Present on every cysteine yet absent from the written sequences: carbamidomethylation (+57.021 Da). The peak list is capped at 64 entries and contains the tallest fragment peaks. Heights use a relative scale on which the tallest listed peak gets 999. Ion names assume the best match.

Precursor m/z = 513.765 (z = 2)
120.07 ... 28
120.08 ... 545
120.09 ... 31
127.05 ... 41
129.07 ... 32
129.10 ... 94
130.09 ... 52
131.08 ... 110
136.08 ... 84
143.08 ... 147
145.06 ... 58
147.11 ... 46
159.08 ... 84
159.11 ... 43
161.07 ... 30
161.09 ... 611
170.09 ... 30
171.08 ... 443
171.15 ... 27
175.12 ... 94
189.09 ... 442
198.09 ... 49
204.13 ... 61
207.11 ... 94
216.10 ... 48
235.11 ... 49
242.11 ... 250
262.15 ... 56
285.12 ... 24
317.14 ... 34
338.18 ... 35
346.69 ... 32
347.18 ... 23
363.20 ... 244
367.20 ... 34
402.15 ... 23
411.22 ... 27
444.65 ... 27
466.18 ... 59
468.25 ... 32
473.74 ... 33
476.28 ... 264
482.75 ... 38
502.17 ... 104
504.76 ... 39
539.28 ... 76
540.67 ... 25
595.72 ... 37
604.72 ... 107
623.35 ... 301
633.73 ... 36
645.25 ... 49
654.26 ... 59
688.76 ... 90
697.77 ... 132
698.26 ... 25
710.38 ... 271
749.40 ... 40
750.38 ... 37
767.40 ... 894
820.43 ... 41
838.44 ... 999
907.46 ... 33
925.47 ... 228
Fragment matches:
175.12	y(1) +R
262.15	y(2) +S
363.20	y(3) +T
476.28	y(4) +I
623.35	y(5) +F
710.38	y(6) +S
767.40	y(7) +G
838.44	y(8) +A
925.47	y(9) +S
189.09	b(2) +TS
317.14	b(4) +AG
346.69	y(6)-H2O 2+
749.40	y(7)-H2O
820.43	y(8)-H2O
907.46	y(9)-H2O
171.08	b(2)-H2O
242.11	b(3)-H2O
161.09	a(2)
127.05	int(GS-H2O)
129.07	int(AG)
131.08	int(SA-CO)
145.06	int(GS)
159.08	int(SA)
198.09	int(SAG-H2O)
207.11	int(SF-CO)
216.10	int(SAG)
235.11	int(SF)
120.08	imm. F
Proposed sequence: TSAGSFITSR
Confidence in the match: 0.99
PTMs: none | Elemental formula: C43H71N13O16 | Bond coverage: 9 of 9 | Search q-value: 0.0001 | Species: Caenorhabditis elegans | Precursor neutral mass: 1025.515 Da

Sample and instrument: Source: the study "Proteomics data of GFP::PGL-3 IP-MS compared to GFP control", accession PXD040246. This sample is of Caenorhabditis elegans origin. The sample: material: embryos; treatment: heat stress (26 °C); extract: GFP-Trap immunoprecipitation. Proteins were proteolysed with trypsin. Instrument = Orbitrap Exploris 480; fragmentation = HCD.